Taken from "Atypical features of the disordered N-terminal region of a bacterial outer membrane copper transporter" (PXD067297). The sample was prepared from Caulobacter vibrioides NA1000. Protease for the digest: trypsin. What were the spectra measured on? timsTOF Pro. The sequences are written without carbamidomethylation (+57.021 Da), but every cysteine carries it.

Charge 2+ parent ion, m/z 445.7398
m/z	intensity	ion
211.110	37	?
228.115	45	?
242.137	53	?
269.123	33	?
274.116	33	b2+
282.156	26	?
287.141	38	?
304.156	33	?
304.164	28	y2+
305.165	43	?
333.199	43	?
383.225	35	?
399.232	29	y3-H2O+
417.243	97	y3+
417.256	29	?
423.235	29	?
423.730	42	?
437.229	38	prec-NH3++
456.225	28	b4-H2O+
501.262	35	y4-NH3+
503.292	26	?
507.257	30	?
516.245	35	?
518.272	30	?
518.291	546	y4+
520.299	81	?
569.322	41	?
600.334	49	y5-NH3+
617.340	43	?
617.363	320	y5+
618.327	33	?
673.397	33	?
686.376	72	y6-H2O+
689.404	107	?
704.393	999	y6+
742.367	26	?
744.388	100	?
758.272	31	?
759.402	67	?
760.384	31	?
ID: WSVTIER
Confidence: near certain
Modified residues: none | Calculated mass: 889.4658 Da | Backbone bonds with an ion: 5 of 6 | Species: Caulobacter vibrioides